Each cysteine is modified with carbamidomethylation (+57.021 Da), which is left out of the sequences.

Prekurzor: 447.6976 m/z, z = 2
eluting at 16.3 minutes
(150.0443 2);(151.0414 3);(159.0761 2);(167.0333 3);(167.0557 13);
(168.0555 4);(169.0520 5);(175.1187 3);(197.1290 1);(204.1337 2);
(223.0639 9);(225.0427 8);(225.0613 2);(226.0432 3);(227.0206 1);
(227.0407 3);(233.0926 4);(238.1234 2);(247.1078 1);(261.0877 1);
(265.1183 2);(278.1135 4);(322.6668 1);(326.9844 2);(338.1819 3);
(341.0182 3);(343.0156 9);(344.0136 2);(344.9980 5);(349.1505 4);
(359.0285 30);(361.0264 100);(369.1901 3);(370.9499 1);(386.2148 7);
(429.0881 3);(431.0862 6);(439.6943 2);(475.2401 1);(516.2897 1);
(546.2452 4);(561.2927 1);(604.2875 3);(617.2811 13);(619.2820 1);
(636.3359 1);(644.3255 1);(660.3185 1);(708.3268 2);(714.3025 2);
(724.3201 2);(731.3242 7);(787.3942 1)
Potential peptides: {"YNACPNR": 0.99}
PTMs: only the fixed ones | Elemental formula: C36H55N13O12S | Theoretical neutral mass: 893.3814 Da | Mass error: -0.8 ppm | Explained intensity: 16% | Cleavages seen: 5 of 6 | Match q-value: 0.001 | Protein match: Outer membrane protein c (oprC, O66812) | Location: 89-95 | Protein's organism: Aquifex aeolicus | Precursor neutral mass: 893.381 Da | Order taken from the database: P5-N6
Peak assignments: 175.1187 = y1, 261.0877 = b2-NH3, 278.1135 = b2, 349.1505 = b3, 369.1901 = y3-NH3, 386.2148 = y3, 546.2452 = y4, 617.2811 = y5, 714.3025 = y6-NH3, 731.3242 = y6

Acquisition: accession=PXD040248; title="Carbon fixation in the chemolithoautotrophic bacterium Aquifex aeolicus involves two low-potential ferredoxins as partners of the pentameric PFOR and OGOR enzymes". Biological source: Aquifex aeolicus. Sample details: strain: VF5; material: cells; medium: SME mineral medium with thiosulfate under H2/CO2; time: late exponential phase; extract: total protein extract (5% SDS), S-Trap digestion. Protein cleavage by trypsin. Fragment spectra were generated by HCD and measured on Q Exactive.